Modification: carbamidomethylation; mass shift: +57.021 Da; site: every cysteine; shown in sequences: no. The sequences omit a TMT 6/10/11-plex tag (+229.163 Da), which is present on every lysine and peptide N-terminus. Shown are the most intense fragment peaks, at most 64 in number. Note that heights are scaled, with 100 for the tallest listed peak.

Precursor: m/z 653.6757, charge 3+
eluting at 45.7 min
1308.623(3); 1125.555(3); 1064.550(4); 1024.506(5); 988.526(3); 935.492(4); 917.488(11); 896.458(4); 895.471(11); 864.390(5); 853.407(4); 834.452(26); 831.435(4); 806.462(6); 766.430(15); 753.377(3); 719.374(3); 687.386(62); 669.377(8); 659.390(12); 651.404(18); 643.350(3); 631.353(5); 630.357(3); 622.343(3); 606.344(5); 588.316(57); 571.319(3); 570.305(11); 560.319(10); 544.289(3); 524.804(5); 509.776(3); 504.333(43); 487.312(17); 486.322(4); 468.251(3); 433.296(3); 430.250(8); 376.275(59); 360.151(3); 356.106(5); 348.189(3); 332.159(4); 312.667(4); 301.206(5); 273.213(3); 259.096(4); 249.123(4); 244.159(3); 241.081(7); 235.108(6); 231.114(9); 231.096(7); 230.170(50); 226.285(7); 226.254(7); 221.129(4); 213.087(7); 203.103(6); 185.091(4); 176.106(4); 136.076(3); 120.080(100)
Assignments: y1 (376.275), y2 (504.333), y3 (651.404), y4 (766.430), y5 (895.471), y6 (1024.506), y7 (1125.555), b1 (301.206), b2 (430.250), b4 (588.316), b5 (687.386), b6 (834.452), b7 (935.492), b8 (1064.550), b10 (1308.623), y2-H2O (486.322), y2-NH3 (487.312), y2-NH3 2+ (244.159), b4-H2O (570.305), b5-H2O (669.377), b7-H2O (917.488), a1 (273.213), a4 (560.319), a5 (659.390), a6 (806.462), internal TE-CO (203.103), internal TE-H2O (213.087), internal FT-CO (221.129), internal TE (231.096), internal FT-H2O (231.114), internal FT (249.123), internal TVF (348.189), immonium F (120.080), intact tag (230.170)
Putative IDs:
  AEGTVFTEEDFQK [0.99]
Modified residues: only the fixed ones
Error: +0.7 ppm
Share of listed intensity explained: 83%
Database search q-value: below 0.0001
Source protein: Active regulator of SIRT1 (RPS19BP1, Q86WX3)
Position in protein: 116-128
Taxon: Homo sapiens
Measured neutral mass: 1958.005 Da
Residues whose order the peaks leave open: G3-T4

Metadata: The specimen is from Homo sapiens. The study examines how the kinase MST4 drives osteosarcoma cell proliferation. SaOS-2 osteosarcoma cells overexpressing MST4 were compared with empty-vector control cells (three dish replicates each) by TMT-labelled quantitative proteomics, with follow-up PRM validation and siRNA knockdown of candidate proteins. Recorded for this sample: strain: SaOS-2; material: osteosarcoma cells; tmt mix: MST4 overexpression and empty vector control, three replicates each. The proteins were cleaved with trypsin. Acquisition: HCD on Orbitrap Fusion.